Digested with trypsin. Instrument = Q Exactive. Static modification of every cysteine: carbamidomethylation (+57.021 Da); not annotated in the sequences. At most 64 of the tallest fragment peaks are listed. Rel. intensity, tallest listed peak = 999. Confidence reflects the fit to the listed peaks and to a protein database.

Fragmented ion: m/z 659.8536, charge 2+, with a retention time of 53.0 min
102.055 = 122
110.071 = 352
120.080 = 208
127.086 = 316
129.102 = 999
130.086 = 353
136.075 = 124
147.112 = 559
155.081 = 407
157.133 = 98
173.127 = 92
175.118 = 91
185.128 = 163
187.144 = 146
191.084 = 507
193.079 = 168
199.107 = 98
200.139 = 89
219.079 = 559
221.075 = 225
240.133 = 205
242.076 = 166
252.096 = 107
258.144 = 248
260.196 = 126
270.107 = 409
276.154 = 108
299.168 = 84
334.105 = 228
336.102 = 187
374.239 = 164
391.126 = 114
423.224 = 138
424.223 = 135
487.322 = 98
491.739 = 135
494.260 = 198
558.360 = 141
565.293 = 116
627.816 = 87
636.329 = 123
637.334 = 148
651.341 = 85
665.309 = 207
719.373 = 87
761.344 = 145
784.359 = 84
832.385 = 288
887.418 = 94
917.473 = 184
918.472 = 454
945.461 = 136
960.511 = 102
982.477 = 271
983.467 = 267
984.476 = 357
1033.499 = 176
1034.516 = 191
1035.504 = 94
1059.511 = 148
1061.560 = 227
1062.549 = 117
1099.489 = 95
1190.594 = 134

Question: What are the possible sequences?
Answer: KETCEIAINIK, 99%

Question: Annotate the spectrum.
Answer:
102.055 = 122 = Imm-E
110.071 = 352 = none
120.080 = 208 = none
127.086 = 316 = none
129.102 = 999 = y1-H2O
130.086 = 353 = y1-NH3
136.075 = 124 = none
147.112 = 559 = y1
155.081 = 407 = none
157.133 = 98 = none
173.127 = 92 = none
175.118 = 91 = none
185.128 = 163 = none
187.144 = 146 = none
191.084 = 507 = none
193.079 = 168 = none
199.107 = 98 = none
200.139 = 89 = none
219.079 = 559 = none
221.075 = 225 = none
240.133 = 205 = b2-H2O
242.076 = 166 = none
252.096 = 107 = none
258.144 = 248 = b2
260.196 = 126 = y2
270.107 = 409 = none
276.154 = 108 = none
299.168 = 84 = int. AIN
334.105 = 228 = none
336.102 = 187 = none
374.239 = 164 = y3
391.126 = 114 = int. ETC
423.224 = 138 = none
424.223 = 135 = none
487.322 = 98 = y4
491.739 = 135 = none
494.260 = 198 = none
558.360 = 141 = y5
565.293 = 116 = none
627.816 = 87 = none
636.329 = 123 = none
637.334 = 148 = none
651.341 = 85 = p-NH3++
665.309 = 207 = none
719.373 = 87 = none
761.344 = 145 = b6
784.359 = 84 = none
832.385 = 288 = b7
887.418 = 94 = none
917.473 = 184 = a8
918.472 = 454 = none
945.461 = 136 = b8
960.511 = 102 = y8
982.477 = 271 = none
983.467 = 267 = none
984.476 = 357 = none
1033.499 = 176 = none
1034.516 = 191 = none
1035.504 = 94 = none
1059.511 = 148 = b9
1061.560 = 227 = y9
1062.549 = 117 = none
1099.489 = 95 = none
1190.594 = 134 = y10

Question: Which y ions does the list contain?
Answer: y1, y2, y3, y4, y5, y8, y9 and y10.

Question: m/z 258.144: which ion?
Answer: The signal at m/z 258.144 corresponds to b2, namely the first 2 residues (KE), charge 1+.

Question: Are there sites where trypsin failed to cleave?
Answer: 1 skipped, after K1.

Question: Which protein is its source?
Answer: Galectin domain-containing protein (MEDL_66897, A0A8S3VNS3), residues 536 to 546 (other genes whose proteins hold it: 1).